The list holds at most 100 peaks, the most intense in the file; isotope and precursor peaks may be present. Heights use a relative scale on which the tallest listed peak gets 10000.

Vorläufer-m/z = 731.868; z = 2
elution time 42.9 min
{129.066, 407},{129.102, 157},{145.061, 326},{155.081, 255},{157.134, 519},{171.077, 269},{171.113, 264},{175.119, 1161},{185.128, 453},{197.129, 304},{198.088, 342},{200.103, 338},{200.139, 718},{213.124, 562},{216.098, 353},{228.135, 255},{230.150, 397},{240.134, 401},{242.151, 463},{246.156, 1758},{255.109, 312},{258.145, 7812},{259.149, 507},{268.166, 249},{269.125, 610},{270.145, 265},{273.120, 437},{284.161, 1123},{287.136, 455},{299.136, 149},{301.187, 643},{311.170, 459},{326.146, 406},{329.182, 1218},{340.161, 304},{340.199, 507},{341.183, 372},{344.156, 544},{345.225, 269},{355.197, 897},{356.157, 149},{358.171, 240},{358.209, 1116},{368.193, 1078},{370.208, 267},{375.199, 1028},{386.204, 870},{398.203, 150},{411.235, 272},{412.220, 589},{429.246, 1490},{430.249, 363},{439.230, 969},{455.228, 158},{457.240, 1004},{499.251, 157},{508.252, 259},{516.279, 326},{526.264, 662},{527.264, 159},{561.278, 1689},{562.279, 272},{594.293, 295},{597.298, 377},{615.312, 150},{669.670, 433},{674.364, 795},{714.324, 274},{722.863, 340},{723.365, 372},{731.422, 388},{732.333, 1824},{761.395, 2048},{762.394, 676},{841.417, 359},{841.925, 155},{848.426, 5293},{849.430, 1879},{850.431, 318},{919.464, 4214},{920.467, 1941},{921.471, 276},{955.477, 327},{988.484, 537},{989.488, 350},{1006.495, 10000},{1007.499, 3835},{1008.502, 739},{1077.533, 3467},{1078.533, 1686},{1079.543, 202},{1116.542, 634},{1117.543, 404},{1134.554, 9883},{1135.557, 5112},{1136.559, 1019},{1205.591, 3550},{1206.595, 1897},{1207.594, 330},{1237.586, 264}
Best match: SGLAGASASSLWEAR [confident]
Modified residues: none | Elemental formula: C62H99N19O22 | Calculated monoisotopic mass: 1461.7212 Da | Explained intensity: 86% | Backbone bonds with an ion: 13 of 14 | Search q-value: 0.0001 | Source protein: Carboxyaminopropylagmatine decarboxylase (sll0873, P73562) | Species: Synechocystis sp.
Labelled peaks: 129.066 [int. AG], 145.061 [b(2)], 157.134 [int. LA-CO], 171.113 [int. GL], 175.119 [y(1)], 185.128 [int. LA], 198.088 [int. GAS-H2O], 200.103 [int. AGA], 216.098 [int. GAS], 230.150 [a(3)], 240.134 [b(3)-H2O], 242.151 [int. GLA], 246.156 [y(2)], 258.145 [b(3)], 259.149 [b(3) M+1], 287.136 [int. AGAS], 301.187 [a(4)], 311.170 [b(4)-H2O], 329.182 [b(4)], 358.171 [y(3)-NH3], 358.209 [a(5)], 368.193 [b(5)-H2O], 375.199 [y(3)], 386.204 [b(5)], 429.246 [a(6)], 430.249 [a(6) M+1], 439.230 [b(6)-H2O], 457.240 [b(6)], 526.264 [b(7)-H2O], 527.264 [b(7)-H2O M+1], 561.278 [y(4)], 562.279 [y(4) M+1], 594.293 [y(12)-H2O²⁺], 597.298 [b(8)-H2O], 615.312 [b(8)], 674.364 [y(5)], 722.863 [parent-H2O²⁺], 723.365 [parent-H2O²⁺ M+1], 761.395 [y(6)], 762.394 [y(6) M+1], 848.426 [y(7)], 849.430 [y(7) M+1], 850.431 [y(7) M+2], 919.464 [y(8)], 920.467 [y(8) M+1], 921.471 [y(8) M+2], 988.484 [y(9)-H2O], 989.488 [y(9)-H2O M+1], 1006.495 [y(9)], 1007.499 [y(9) M+1], 1008.502 [y(9) M+2], 1077.533 [y(10)], 1078.533 [y(10) M+1], 1079.543 [y(10) M+2], 1116.542 [y(11)-H2O], 1117.543 [y(11)-H2O M+1], 1134.554 [y(11)], 1135.557 [y(11) M+1], 1136.559 [y(11) M+2], 1205.591 [y(12)], 1206.595 [y(12) M+1], 1207.594 [y(12) M+2]

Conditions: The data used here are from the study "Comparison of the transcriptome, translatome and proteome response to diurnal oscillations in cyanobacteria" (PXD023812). The sample was obtained from Synechocystis sp. PCC 6803 substr. GT-I. Conditions of this sample: strain: PCC 6803 substrain GT-I; material: cells; medium: BG-11; setting: turbidostat photobioreactor, artificial day-night light regime, 7% CO2. The sample was digested using trypsin. Acquisition details: instrument Q Exactive HF, fragmentation HCD.